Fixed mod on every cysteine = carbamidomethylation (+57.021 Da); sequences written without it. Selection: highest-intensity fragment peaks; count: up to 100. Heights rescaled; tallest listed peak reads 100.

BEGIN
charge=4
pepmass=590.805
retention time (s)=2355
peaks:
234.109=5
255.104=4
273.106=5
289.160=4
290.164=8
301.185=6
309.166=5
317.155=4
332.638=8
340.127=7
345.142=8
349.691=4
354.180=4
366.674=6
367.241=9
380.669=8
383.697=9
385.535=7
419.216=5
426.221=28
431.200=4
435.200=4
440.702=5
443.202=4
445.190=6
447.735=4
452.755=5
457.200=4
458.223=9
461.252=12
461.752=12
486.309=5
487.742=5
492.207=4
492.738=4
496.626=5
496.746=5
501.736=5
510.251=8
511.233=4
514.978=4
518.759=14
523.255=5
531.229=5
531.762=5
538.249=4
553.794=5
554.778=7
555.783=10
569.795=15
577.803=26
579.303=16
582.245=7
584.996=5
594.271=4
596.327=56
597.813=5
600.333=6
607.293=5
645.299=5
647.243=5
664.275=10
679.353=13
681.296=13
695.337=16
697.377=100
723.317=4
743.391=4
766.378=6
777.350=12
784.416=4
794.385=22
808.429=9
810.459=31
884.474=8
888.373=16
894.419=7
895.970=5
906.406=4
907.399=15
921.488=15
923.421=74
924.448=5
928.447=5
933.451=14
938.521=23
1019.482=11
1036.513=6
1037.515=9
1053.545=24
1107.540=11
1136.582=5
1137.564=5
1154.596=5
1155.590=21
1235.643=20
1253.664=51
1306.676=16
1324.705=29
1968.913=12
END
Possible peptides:
1. NNLDHSLELAVTDQLTGLHNR | 0.99
Molecular formula: C99H162N32O35
Ion assignments: 289.160 = y2+ | 332.638 = b6-NH3++ | 340.127 = internal-DHS | 345.142 = internal-TDQ | 385.535 = y10+++ | 426.221 = y3+ | 457.200 = b4+ | 458.223 = internal-TDQL | 461.252 = y8-NH3++ | 461.752 = y8-NH3++ 13C | 510.251 = b9-NH3++ | 518.759 = b9++ | 577.803 = y10++ | 579.303 = y5-NH3+ | 594.271 = b5+ | 596.327 = y5+ | 664.275 = b6-NH3+ | 679.353 = y6-H2O+ | 681.296 = b6+ | 697.377 = y6+ | 777.350 = b7-NH3+ | 794.385 = b7+ | 810.459 = y7+ | 906.406 = b8-NH3+ | 921.488 = y8-NH3+ | 923.421 = b8+ | 938.521 = y8+ | 1019.482 = b9-NH3+ | 1036.513 = b9+ | 1053.545 = y9+ | 1107.540 = b10+ | 1136.582 = y10-H2O+ | 1137.564 = y10-NH3+ | 1154.596 = y10+ | 1235.643 = y11-H2O+ | 1253.664 = y11+ | 1306.676 = y12-H2O+ | 1324.705 = y12+

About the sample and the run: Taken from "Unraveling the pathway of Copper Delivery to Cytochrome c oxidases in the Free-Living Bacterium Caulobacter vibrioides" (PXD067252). The sample material stems from Caulobacter vibrioides NA1000. The study examines how Caulobacter vibrioides delivers copper to its aa3-type and cbb3-type cytochrome c oxidases, including the roles of the FixI ATPase, the PccA chaperone, CtaG and the outer membrane receptor TccA. Label-free proteomics compared whole-cell proteomes of wild type and Cu-trafficking or oxidase mutants, and of cells grown aerobically or microaerobically in PYE medium. Experimental condition: strain: NA1000; material: whole cells. Digested with trypsin. Acquisition was done on timsTOF Pro.